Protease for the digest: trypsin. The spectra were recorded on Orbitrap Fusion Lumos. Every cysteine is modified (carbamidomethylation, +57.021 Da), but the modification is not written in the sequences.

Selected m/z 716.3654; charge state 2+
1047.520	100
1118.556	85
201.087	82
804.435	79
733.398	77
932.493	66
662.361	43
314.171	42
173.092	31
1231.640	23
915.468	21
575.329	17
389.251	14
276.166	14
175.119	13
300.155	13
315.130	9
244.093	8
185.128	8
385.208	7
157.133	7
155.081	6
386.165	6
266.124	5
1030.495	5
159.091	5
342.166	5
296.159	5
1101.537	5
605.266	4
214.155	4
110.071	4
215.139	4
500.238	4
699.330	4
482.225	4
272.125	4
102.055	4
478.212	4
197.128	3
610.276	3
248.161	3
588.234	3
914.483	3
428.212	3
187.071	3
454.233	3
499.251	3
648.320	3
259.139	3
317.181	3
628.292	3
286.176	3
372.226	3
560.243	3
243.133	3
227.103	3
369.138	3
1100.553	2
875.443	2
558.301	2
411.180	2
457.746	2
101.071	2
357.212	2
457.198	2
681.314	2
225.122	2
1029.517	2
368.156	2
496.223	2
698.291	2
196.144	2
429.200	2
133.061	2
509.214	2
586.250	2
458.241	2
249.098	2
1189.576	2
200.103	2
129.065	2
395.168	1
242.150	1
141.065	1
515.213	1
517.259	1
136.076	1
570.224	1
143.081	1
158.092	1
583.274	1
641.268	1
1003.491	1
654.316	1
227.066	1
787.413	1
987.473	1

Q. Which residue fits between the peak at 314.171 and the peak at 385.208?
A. Peak-to-peak difference 71.037; matches alanine (A), residue mass 71.037.

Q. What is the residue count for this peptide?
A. 13 residues long.

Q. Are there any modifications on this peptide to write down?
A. No, nothing to report.

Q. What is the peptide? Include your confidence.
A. AELADQAASWLTR (almost certain, 99%)

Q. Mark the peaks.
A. [(101.071, "immonium Q"), (102.055, "immonium E"), (143.081, "internal AA"), (157.133, "internal LA-28"), (158.092, "y1-17"), (159.091, "immonium W"), (173.092, "a2"), (175.119, "y1"), (185.128, "internal LA"), (187.071, "internal AD"), (197.128, "internal LT-18"), (200.103, "internal QA"), (201.087, "b2"), (215.139, "internal LT"), (225.122, "internal EL-18"), (243.133, "internal EL"), (244.093, "internal DQ"), (259.139, "y2-17"), (276.166, "y2"), (286.176, "a3"), (296.159, "b3-18"), (300.155, "internal LAD"), (314.171, "b3"), (315.130, "internal ADQ"), (357.212, "a4"), (372.226, "y3-17"), (385.208, "b4"), (386.165, "internal ADQA"), (389.251, "y3"), (428.212, "internal LADQ"), (429.200, "internal ELAD"), (457.746, "y8-18^2"), (458.241, "y8-17^2"), (482.225, "b5-18"), (500.238, "b5"), (558.301, "y4-17"), (575.329, "y4"), (610.276, "b6-18"), (628.292, "b6"), (662.361, "y5"), (681.314, "b7-18"), (699.330, "b7"), (733.398, "y6"), (787.413, "y7-17"), (804.435, "y7"), (914.483, "y8-18"), (915.468, "y8-17"), (932.493, "y8"), (1029.517, "y9-18"), (1030.495, "y9-17"), (1047.520, "y9"), (1100.553, "y10-18"), (1101.537, "y10-17"), (1118.556, "y10"), (1231.640, "y11")]

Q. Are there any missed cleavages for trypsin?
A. There are none.

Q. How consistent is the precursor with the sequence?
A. Expected m/z 716.3650; deviation +0.6 ppm.